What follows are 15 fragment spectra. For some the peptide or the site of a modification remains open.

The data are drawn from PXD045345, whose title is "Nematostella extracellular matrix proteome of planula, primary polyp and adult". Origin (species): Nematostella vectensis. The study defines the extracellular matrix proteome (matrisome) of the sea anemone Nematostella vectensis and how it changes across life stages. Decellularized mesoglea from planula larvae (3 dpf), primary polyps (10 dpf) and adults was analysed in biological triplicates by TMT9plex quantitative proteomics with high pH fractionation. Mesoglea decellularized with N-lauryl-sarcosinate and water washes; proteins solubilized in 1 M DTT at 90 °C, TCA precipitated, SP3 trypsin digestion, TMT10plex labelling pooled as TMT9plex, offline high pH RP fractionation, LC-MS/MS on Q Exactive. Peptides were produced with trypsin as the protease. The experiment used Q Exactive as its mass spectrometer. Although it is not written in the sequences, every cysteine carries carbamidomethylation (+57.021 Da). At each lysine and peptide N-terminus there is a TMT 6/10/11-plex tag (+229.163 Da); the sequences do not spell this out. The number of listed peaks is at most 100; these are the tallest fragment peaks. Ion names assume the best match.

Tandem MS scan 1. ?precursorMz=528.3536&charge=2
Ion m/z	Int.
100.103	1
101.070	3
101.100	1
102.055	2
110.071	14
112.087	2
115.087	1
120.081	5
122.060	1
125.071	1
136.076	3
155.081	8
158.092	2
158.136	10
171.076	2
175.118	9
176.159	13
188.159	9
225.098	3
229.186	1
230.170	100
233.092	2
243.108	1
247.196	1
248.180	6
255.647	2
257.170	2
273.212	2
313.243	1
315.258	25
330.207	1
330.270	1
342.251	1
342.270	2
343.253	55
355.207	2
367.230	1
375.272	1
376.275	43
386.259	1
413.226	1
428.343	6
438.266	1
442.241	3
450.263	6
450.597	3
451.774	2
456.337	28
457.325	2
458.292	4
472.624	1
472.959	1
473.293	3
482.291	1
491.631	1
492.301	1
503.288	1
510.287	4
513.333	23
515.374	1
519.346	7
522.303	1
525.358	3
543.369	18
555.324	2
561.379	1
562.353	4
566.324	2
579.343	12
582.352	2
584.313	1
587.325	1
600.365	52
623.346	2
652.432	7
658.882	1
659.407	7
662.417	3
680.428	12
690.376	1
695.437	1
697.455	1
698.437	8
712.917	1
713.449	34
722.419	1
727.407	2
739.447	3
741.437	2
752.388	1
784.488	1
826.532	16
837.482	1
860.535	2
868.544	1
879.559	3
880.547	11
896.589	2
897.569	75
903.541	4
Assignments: -
Best candidate: no peptide assigned

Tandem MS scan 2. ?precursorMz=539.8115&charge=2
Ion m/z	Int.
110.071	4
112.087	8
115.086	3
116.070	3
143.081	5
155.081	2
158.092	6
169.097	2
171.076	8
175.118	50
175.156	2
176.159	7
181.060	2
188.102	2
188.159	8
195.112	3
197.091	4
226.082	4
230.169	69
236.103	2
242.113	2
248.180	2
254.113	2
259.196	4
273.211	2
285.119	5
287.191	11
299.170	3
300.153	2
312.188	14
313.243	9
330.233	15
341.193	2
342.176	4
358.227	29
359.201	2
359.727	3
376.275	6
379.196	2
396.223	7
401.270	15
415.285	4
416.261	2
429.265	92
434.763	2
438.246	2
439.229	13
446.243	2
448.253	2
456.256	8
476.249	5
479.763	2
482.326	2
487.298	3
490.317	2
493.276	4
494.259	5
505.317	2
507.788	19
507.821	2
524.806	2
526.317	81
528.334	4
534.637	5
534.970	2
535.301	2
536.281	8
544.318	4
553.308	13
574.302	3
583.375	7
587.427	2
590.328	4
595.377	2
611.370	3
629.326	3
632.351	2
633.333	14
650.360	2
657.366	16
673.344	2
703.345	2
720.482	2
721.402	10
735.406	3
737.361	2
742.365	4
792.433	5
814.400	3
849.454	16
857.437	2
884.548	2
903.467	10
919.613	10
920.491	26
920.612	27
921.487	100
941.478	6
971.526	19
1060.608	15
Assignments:
mz,ion
112.09,imm. R-NH3
115.09,int. AA-CO
143.08,int. AA
158.09,y1-NH3
169.10,int. AP
175.12,y1
195.11,int. PP
230.17,cleaved tag
259.20,a1
287.19,b1
330.23,a2
341.19,y3-H2O
342.18,y3-NH3
358.23,b2
359.20,y3
379.20,int. PPPS
401.27,a3
429.27,b3
438.25,y4-H2O
439.23,y4-NH3
456.26,y4
476.25,int. PPPPS
526.32,b4
535.30,y5-H2O
536.28,y5-NH3
553.31,y5
632.35,y6-H2O
633.33,y6-NH3
650.36,y6
721.40,y7
792.43,y8
Best candidate: GAAPPPPSR
Posterior probability: 90%

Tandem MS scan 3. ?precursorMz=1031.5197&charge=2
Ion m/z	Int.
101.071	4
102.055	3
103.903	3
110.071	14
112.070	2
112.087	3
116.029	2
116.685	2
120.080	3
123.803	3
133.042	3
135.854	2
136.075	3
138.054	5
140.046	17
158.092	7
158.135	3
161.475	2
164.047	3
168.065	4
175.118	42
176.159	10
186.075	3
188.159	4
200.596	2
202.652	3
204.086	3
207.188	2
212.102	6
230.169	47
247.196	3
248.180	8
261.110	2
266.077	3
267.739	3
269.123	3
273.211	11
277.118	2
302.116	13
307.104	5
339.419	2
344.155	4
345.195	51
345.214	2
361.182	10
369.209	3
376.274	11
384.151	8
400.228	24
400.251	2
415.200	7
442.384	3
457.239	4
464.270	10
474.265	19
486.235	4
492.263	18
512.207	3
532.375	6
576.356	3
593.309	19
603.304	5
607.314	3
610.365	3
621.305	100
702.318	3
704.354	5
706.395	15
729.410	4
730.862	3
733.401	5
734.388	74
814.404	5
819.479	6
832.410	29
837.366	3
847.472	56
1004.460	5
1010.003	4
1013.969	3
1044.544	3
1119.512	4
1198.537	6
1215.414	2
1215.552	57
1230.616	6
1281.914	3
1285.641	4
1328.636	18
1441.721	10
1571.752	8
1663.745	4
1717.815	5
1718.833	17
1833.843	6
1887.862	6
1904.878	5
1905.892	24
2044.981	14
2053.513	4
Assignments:
mz,ion
101.07,imm. Q
102.06,imm. E
112.09,imm. R-NH3
120.08,imm. F
158.09,y1-NH3
175.12,y1
212.10,int. PN
230.17,cleaved tag
269.12,int. PNG
277.12,int. FE
344.16,y3-NH3
345.20,b1
361.18,y3
384.15,int. PNGD
457.24,y4-NH3
464.27,a2
474.27,y4
492.26,b2
512.21,int. PNGDQ
593.31,a3
603.30,y5
621.31,b3
704.35,y6
706.40,a4
734.39,b4
814.40,y7-H2O
819.48,a5
832.41,y7
847.47,b5
1004.46,y9
1198.54,y11-NH3
1215.55,y11
1230.62,b9
1328.64,y12
1441.72,y13
1717.82,y15
Best candidate: DFEILPNGDQTEIGER
Posterior probability: 99%

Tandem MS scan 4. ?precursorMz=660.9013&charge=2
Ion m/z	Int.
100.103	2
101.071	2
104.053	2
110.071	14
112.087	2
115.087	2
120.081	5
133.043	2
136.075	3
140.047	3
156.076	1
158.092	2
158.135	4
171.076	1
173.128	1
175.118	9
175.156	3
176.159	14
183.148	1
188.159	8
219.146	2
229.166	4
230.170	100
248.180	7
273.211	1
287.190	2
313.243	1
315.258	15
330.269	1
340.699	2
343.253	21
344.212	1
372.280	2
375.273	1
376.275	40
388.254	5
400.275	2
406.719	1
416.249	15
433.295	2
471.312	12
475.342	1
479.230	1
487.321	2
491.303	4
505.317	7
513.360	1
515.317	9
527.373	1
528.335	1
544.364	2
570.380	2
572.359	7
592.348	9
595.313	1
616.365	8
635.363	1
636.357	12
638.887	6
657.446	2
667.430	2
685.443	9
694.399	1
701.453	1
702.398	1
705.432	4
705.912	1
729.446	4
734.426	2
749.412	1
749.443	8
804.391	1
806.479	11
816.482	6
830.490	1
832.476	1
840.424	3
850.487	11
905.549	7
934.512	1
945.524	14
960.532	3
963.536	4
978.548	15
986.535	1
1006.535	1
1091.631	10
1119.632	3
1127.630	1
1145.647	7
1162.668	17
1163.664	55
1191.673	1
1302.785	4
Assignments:
mz,ion
101.07,imm. Q
104.05,imm. M
230.17,cleaved tag
315.26,a1
343.25,b1
376.28,y1
471.31,b2
505.32,y2
544.36,a3
572.36,b3
636.36,y3
657.45,a4
667.43,b4-H2O
685.44,b4
749.44,y4
816.48,b5
832.48,y5-H2O
850.49,y5
945.52,b6
960.53,y6-H2O
978.55,y6
Best candidate: IQTLMEK
Posterior probability: 90%

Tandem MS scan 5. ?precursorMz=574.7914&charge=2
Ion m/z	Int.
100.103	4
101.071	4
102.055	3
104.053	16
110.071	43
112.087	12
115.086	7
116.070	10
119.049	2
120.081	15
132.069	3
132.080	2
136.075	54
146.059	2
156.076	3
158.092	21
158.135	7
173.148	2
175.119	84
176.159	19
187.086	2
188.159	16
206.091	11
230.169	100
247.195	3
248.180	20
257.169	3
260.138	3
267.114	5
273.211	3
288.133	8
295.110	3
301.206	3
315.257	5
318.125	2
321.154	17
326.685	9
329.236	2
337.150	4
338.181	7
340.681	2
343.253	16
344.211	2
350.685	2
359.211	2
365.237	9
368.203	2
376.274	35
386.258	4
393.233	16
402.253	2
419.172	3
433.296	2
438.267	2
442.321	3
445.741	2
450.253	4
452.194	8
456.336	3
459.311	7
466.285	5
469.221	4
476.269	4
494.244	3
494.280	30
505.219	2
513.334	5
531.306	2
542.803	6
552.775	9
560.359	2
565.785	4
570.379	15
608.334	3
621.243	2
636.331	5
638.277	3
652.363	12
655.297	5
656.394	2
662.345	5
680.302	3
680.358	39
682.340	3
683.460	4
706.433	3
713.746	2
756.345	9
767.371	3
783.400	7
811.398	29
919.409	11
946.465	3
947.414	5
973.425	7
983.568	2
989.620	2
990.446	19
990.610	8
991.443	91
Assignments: -
Best candidate: unknown

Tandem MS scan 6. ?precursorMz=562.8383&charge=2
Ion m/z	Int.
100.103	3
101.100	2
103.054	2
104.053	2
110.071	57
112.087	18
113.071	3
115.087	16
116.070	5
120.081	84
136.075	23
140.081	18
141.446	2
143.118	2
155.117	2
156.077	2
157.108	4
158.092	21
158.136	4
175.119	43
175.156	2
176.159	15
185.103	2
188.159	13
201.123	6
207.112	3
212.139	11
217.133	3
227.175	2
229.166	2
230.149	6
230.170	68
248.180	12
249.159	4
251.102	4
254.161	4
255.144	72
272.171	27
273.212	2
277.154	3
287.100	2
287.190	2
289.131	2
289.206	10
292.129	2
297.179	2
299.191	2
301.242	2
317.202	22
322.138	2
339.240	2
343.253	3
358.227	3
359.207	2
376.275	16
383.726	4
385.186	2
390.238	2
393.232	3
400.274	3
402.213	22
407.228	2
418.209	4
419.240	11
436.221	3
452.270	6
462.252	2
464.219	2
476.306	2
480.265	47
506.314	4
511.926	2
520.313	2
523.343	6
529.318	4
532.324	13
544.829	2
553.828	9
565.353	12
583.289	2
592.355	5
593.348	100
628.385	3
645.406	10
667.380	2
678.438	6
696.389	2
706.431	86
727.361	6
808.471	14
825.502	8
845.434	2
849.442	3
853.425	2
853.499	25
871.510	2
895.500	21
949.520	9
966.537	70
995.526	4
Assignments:
mz,ion
112.09,imm. R-NH3
120.08,imm. F
136.08,imm. Y
157.11,y1-H2O
158.09,y1-NH3
175.12,y1
227.18,int. II
230.17,cleaved tag
249.16,int. YI-CO
254.16,y2-H2O
255.14,y2-NH3
272.17,y2
277.15,int. YI
289.21,a1
317.20,b1
390.24,int. YII
402.21,y3-NH3
419.24,y3
452.27,a2
462.25,b2-H2O
480.27,b2
532.32,y4
553.83,parent-H2O++
565.35,a3
593.35,b3
628.39,y5-NH3
645.41,y5
678.44,a4
706.43,b4
808.47,y6
825.50,a5
853.50,b5
Best candidate: SYIIFPR
Posterior probability: 95%

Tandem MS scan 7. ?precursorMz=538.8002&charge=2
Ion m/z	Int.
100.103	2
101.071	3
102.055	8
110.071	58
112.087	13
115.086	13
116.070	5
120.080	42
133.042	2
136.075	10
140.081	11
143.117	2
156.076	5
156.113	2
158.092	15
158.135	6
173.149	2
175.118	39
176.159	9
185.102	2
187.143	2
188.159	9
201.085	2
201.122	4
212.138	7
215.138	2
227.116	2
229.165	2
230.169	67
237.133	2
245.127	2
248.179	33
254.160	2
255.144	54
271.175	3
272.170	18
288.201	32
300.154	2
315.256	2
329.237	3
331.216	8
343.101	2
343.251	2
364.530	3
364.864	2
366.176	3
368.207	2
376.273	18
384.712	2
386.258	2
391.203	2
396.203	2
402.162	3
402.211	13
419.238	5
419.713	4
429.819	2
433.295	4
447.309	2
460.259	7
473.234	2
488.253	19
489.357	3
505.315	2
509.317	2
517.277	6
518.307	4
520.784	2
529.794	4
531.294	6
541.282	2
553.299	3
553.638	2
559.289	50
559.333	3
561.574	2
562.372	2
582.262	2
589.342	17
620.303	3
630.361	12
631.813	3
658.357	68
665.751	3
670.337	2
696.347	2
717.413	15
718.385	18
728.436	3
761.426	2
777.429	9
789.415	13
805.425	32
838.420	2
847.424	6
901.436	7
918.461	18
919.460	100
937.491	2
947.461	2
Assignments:
mz,ion
102.06,imm. E
112.09,imm. R-NH3
120.08,imm. F
158.09,y1-NH3
175.12,y1
201.09,int. EA
230.17,cleaved tag
245.13,int. FP
254.16,y2-H2O
255.14,y2-NH3
272.17,y2
300.15,int. EAV
331.22,a1
402.21,y3-NH3
419.24,y3
460.26,a2
488.25,b2
518.31,y4
529.79,parent-H2O++
531.29,a3
541.28,b3-H2O
559.29,b3
589.34,y5
630.36,a4
658.36,b4
718.39,y6
777.43,a5
805.43,b5
Best candidate: EEAVFPR
Posterior probability: 95%

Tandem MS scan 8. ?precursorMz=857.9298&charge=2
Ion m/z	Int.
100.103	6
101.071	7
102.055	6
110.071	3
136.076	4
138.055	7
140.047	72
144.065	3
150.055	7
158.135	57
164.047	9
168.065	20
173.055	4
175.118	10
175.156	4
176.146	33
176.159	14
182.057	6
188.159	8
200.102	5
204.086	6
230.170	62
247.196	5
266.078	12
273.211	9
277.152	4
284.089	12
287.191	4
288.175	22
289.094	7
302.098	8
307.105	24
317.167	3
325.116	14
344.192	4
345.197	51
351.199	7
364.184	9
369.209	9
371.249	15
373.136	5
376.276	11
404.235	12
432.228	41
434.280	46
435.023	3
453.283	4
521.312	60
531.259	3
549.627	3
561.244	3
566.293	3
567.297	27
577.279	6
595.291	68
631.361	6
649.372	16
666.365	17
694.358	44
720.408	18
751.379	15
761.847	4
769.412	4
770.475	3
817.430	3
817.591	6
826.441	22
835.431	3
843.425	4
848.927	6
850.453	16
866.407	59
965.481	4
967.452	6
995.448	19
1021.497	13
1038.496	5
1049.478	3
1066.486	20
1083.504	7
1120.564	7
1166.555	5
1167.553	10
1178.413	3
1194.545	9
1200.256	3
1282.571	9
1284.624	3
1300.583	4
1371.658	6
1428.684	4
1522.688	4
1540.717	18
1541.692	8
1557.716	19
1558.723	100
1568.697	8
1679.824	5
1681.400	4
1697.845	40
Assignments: -
Best candidate: no peptide assigned

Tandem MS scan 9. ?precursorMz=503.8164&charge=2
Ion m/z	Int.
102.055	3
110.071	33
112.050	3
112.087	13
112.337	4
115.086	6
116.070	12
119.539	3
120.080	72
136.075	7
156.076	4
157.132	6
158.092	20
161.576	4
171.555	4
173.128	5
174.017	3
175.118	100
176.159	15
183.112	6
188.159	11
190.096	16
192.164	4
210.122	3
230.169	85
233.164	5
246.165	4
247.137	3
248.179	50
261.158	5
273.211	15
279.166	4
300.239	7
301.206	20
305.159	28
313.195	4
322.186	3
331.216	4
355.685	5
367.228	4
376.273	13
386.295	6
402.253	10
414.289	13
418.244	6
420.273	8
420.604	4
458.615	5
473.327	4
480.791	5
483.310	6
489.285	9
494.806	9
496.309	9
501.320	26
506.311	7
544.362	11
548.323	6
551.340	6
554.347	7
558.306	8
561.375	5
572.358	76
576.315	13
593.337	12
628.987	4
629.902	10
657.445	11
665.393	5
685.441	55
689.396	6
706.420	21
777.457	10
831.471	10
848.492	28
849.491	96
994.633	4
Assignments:
mz,ion
112.09,imm. R-NH3
120.08,imm. F
158.09,y1-NH3
175.12,y1
230.17,cleaved tag
233.16,int. LF-CO
261.16,int. LF
273.21,a1
301.21,b1
305.16,y2-NH3
322.19,y2
386.30,a2
414.29,b2
418.24,y3-NH3
473.33,a3
483.31,b3-H2O
494.81,parent-H2O++
501.32,b3
506.31,y4
544.36,a4
554.35,b4-H2O
572.36,b4
576.32,y5-NH3
593.34,y5
657.45,a5
685.44,b5
689.40,y6-NH3
706.42,y6
Best candidate: ALSALFR
Posterior probability: 95%

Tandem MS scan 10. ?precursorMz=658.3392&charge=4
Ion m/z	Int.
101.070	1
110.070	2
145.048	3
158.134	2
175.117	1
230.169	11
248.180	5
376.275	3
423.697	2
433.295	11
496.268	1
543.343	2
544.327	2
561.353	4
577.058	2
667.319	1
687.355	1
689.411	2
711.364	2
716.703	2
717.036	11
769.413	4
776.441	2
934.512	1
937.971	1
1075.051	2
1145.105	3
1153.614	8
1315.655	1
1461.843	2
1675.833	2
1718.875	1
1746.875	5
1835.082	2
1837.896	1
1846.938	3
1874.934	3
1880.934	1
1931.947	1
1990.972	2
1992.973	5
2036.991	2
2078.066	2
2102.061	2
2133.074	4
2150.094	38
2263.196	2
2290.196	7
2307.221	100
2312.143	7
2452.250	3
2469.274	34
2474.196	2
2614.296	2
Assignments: -
Best candidate: unassigned

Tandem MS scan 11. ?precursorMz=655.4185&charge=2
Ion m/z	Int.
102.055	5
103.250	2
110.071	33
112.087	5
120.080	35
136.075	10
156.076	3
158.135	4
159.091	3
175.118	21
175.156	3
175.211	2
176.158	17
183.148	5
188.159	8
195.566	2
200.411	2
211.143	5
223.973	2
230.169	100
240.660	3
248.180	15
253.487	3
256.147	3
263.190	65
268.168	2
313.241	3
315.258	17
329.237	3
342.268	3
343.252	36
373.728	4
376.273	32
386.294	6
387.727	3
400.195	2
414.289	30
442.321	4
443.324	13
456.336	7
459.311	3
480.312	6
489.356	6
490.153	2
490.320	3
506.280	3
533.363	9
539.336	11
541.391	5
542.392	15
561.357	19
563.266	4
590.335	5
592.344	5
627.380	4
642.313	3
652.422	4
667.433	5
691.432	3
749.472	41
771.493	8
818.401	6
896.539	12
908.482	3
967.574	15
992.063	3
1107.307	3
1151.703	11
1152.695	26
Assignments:
mz,ion
120.08,imm. F
136.08,imm. Y
230.17,cleaved tag
315.26,a1
343.25,b1
376.27,y1
386.29,a2
414.29,b2
533.36,a3
539.34,y2
561.36,b3
652.42,y3
749.47,y4
771.49,b5
896.54,y5
967.57,y6
Best candidate: LAFPLYK
Posterior probability: 95%

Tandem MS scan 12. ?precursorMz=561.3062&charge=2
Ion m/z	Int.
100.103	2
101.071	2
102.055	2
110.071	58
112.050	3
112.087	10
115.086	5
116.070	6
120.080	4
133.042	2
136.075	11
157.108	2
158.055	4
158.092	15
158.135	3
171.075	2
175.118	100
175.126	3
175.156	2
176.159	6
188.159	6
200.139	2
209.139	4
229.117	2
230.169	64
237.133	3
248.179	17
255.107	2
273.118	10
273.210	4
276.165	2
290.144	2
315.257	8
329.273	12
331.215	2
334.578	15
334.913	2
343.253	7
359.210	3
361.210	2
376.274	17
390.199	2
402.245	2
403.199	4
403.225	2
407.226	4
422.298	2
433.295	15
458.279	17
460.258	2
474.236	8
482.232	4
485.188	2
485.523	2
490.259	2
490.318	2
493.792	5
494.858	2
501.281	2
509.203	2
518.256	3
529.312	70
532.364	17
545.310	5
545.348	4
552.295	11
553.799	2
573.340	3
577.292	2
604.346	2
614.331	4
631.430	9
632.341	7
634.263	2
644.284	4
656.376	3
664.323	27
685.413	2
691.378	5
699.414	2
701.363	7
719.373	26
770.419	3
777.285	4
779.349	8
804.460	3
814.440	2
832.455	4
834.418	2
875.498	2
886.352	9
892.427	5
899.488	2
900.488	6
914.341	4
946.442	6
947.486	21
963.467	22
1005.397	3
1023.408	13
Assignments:
mz,ion
112.09,imm. R-NH3
157.11,y1-H2O
158.09,y1-NH3
175.12,y1
230.17,cleaved tag
273.12,y2-NH3
290.14,y2
315.26,a1
343.25,b1
403.23,y3
458.28,b2
490.26,y4
545.31,b3
552.30,parent-H2O++
577.29,y5
604.35,a4
614.33,b4-H2O
632.34,b4
664.32,y6
691.38,a5
701.36,b5-H2O
719.37,b5
779.35,y7
804.46,a6
814.44,b6-H2O
832.46,b6
947.49,b7
Best candidate: LDSSSIDR
Posterior probability: 90%

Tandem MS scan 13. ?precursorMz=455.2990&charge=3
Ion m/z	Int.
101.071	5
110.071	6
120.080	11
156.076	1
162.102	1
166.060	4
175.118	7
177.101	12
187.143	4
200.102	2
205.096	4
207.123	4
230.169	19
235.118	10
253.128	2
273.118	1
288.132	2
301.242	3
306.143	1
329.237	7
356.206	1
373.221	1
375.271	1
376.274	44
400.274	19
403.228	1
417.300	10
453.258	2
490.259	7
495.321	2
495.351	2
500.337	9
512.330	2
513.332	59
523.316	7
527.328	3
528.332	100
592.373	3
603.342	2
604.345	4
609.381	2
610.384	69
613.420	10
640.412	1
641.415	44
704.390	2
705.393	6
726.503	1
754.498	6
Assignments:
mz,ion
101.07,imm. Q
110.07,imm. H
200.10,int. AQ
207.12,int. PH-CO
230.17,cleaved tag
235.12,int. PH
301.24,a1
329.24,b1
376.27,y1
400.27,b2
495.32,y2-H2O
500.34,a3
513.33,y2
528.33,b3
592.37,y3-H2O
610.38,y3
613.42,a4
641.42,b4
726.50,a5
754.50,b5
Best candidate: VAQIIPHK
Posterior probability: 98%

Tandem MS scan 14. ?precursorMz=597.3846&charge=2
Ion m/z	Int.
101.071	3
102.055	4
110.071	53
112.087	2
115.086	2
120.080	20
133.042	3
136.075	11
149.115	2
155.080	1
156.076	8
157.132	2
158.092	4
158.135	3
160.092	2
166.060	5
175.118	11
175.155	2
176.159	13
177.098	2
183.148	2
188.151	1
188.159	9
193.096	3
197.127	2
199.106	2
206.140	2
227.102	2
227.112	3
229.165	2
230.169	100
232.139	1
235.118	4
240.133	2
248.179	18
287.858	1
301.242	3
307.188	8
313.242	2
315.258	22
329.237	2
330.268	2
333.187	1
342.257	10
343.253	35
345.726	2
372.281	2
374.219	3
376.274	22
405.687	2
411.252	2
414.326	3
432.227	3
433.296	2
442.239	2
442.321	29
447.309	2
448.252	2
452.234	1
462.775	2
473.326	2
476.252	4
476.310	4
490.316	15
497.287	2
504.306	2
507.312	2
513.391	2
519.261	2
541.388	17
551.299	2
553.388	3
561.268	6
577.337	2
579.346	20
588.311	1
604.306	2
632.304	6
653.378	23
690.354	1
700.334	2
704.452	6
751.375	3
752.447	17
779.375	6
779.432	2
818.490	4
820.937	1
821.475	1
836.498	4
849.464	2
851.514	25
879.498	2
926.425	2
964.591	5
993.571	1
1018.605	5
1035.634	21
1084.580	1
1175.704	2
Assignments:
mz,ion
120.08,imm. F
230.17,cleaved tag
315.26,a1
343.25,b1
376.27,y1
433.30,y2
490.32,b2
704.45,b4
818.49,b6
851.51,y6
Best candidate: LFITGGK
Posterior probability: 25%
Runners-up: IFITGGK, 25%; anything else, 50%
The sequence fits with Ile and with Leu.

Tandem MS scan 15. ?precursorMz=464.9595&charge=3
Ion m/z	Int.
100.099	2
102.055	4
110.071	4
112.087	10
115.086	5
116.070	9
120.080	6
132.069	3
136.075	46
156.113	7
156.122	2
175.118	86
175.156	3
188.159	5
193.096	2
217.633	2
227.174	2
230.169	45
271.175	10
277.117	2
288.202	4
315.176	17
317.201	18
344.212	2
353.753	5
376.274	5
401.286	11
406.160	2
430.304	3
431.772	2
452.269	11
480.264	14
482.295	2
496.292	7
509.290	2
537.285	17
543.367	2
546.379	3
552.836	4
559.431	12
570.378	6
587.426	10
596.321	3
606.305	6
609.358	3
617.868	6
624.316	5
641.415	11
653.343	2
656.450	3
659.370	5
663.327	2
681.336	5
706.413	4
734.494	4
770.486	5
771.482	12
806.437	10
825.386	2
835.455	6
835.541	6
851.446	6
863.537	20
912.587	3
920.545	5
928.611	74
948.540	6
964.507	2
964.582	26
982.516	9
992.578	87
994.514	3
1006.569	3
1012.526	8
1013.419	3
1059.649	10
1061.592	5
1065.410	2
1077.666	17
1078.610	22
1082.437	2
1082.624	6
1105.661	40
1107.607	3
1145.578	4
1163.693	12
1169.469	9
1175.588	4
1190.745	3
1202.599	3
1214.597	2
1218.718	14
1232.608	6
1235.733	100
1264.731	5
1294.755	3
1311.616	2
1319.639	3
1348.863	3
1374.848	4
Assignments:
mz,ion
102.06,imm. E
112.09,imm. R-NH3
120.08,imm. F
175.12,y1
230.17,cleaved tag
271.18,y2-NH3
288.20,y2
401.29,y3
406.16,int. FEE
559.43,a1
587.43,b1
659.37,y5
734.49,b2
806.44,y6
835.54,a3
863.54,b3
964.58,a4
992.58,b4
1077.67,a5
1105.66,b5
Best candidate: KFEEILR
Posterior probability: 50%
Runners-up: KFEELLR, 35%; anything else, 15%
The sequence fits with Ile and with Leu.